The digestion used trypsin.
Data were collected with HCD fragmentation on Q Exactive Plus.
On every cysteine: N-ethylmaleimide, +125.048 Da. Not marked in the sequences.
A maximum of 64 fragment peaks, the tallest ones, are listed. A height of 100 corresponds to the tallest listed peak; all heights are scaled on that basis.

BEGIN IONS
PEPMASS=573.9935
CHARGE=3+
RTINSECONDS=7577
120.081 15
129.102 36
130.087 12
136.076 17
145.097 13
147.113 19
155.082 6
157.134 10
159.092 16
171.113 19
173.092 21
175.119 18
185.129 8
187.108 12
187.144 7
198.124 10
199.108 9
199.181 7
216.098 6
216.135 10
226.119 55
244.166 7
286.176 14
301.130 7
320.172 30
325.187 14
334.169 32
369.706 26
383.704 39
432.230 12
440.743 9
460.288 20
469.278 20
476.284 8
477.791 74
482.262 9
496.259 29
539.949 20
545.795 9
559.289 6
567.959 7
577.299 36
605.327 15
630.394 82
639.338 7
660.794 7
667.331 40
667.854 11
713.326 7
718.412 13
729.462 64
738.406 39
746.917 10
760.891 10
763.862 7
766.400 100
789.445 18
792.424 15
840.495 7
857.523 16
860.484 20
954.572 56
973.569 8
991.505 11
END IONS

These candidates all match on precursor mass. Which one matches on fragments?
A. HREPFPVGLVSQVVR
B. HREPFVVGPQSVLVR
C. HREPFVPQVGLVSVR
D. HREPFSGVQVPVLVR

Which one? C, HREPFVPQVGLVSVR. Counting the matched b and y ions gives 5 for A, 7 for B, 15 for C and 3 for D.

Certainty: confident
Ions assigned: {"766.400": "b6+", "630.394": "y6+", "477.791": "y9++", "729.462": "y7+", "954.572": "y9+", "226.119": "internal-PQ", "667.331": "b5+", "383.704": "b6++", "738.406": "a6+", "334.169": "b5++", "496.259": "b8++", "469.278": "y9-NH3++", "860.484": "parent++", "460.288": "y4+", "171.113": "internal-GL", "175.119": "y1+", "857.523": "y8+", "120.081": "imm. F", "286.176": "internal-VSV", "325.187": "internal-VPQ", "187.108": "internal-VS", "432.230": "b7++", "991.505": "b8+", "198.124": "internal-PQ-CO", "545.795": "b9++", "639.338": "a5+", "840.495": "y8-NH3+"}